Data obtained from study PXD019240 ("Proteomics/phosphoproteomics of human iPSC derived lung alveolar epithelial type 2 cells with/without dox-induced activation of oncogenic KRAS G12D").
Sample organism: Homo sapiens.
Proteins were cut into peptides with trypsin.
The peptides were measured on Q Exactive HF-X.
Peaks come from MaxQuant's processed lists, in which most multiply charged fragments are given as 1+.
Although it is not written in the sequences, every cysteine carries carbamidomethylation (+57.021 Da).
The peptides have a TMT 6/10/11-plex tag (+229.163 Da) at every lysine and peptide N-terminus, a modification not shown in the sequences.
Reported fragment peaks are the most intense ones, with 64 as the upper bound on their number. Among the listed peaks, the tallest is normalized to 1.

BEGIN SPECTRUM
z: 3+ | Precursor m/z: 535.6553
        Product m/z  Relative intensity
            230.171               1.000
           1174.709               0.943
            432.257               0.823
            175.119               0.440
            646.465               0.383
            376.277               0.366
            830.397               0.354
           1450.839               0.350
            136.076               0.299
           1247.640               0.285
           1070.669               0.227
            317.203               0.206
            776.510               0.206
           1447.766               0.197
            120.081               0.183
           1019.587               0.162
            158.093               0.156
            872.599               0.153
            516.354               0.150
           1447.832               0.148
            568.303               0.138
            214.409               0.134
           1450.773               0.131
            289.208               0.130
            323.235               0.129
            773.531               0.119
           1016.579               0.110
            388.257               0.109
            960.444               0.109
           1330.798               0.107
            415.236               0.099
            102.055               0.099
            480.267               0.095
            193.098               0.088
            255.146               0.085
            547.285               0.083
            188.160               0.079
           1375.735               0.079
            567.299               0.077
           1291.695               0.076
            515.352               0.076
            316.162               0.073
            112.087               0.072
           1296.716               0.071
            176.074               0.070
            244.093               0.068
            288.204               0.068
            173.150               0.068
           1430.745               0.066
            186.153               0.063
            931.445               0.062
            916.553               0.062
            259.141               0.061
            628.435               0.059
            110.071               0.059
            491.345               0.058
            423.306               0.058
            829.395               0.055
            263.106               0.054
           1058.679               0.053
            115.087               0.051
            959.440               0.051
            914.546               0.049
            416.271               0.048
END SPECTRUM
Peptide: SVKVWDVGTR
Reliability: confident, 99%
Chemical formula: C67[13C]8H123N17[15N]2O19; Monoisotopic mass: 1603.9452 Da; Mass error: -0.7 ppm; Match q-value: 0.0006; Organism: Homo sapiens; Measured neutral mass: 1603.944 Da; Order not shown by the fragments: V7-T9
Peak assignments: imm. R-NH3 = 112.087, y_1-NH3 = 158.093, y_1 = 175.119, tag ion = 230.171, y_2-NH3 = 259.141, a_1 = 289.208, y_3-NH3 = 316.162, b_1 = 317.203, b_2 = 416.271, y_4 = 432.257, y_5 = 547.285, b_3 = 773.531, b_4 = 872.599, b_5 = 1058.679